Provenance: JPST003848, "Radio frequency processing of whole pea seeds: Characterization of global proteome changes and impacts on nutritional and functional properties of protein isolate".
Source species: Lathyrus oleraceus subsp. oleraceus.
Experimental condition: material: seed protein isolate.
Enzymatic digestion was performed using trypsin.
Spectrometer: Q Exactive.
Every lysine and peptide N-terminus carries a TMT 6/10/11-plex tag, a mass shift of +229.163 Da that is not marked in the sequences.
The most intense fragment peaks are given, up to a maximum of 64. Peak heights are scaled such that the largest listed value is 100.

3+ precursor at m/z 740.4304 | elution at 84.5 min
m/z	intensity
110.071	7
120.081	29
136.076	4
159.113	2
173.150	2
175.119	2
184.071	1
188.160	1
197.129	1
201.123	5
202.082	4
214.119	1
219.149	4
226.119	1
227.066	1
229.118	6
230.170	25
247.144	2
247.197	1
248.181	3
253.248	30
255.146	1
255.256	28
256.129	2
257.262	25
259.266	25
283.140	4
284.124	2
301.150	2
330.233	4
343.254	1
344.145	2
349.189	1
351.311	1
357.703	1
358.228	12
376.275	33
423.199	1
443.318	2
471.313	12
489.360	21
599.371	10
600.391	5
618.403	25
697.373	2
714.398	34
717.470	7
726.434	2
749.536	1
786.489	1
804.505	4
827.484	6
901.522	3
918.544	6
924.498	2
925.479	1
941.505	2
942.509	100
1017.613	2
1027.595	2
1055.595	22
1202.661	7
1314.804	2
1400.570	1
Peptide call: QLQDLDIFVNSVEIK (confident)
Mods: only the fixed ones; Elemental formula: C95[13C]8H169N21[15N]2O30; Calculated mass: 2218.2615 Da; Order not fixed by the main ion series: none
Interpreted peaks: 376.275 is y_1, 489.360 is y_2, 618.403 is y_3, 717.470 is y_4, 804.505 is y_5, 918.544 is y_6, 1017.613 is y_7, 358.228 is b_1, 471.313 is b_2, 599.371 is b_3, 714.398 is b_4, 827.484 is b_5, 942.509 is b_6, 1055.595 is b_7, 1202.661 is b_8, 600.391 is y_3-H2O, 786.489 is y_5-H2O, 901.522 is y_6-NH3, 697.373 is b_4-NH3, 924.498 is b_6-H2O, 925.479 is b_6-NH3, 330.233 is a_1, 443.318 is a_2, 1027.595 is a_7, 184.071 is int(NS-H2O), 201.123 is int(DL-CO), 202.082 is int(NS), 214.119 is int(VN), 219.149 is int(FV-CO), 229.118 is int(DL), 247.144 is int(FV), 283.140 is int(VNS-H2O), 301.150 is int(VNS), 344.145 is int(DLD), 120.081 is immonium F, 230.170 is tag ion